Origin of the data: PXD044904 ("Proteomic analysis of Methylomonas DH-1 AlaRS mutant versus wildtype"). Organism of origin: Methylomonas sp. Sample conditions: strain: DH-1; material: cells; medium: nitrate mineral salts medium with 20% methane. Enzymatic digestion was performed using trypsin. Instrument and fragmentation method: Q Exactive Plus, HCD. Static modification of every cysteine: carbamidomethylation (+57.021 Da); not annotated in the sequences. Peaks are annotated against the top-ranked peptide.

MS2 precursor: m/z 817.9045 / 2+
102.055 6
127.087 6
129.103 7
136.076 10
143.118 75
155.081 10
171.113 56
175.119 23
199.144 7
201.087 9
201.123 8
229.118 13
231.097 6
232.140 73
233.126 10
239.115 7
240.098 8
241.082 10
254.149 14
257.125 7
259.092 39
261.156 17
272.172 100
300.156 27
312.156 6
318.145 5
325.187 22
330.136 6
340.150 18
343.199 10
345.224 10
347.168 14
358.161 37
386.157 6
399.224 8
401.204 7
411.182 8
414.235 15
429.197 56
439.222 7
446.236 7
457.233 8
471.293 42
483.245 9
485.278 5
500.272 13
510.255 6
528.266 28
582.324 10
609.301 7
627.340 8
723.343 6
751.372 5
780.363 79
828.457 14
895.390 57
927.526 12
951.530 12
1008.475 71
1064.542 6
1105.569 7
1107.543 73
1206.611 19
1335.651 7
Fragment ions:
imm(E): 102.055
imm(Y): 136.076
a2: 143.118
b2: 171.113
y1: 175.119
int VV: 199.144
int VE-CO: 201.123
int VE: 229.118
int EE-CO: 231.097
y2: 232.140
int EE-H2O: 241.082
int EE: 259.092
b3: 300.156
int VEE-H2O: 340.150
y3: 347.168
int VEE: 358.161
a4: 401.204
b4: 429.197
y4: 446.236
int VEEV: 457.233
a5: 500.272
b5-H2O: 510.255
b5: 528.266
y5: 609.301
b6: 627.340
y6: 723.343
y7: 780.363
y8: 895.390
y9: 1008.475
y10: 1107.543
y11: 1206.611
y12: 1335.651
Putative peptide: AVEEVVIDGNYVDGR
Confidence in the match: very high, 99%
Chemical formula: C70H111N19O26 | Theoretical neutral mass: 1633.7948 Da | Mass error: -0.2 ppm | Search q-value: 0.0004 | Source protein: ATP-dependent zinc metalloprotease FtsH (ftsH, A0AA91DHS4) | Order not fixed by the main ion series: A1-V2
Another precursor seems to contribute: STGPYSLVTQQPLGGK, charge 2, m/z 816.93; its peaks: y3 261.156, y5 471.293, y8 828.457, y9 927.526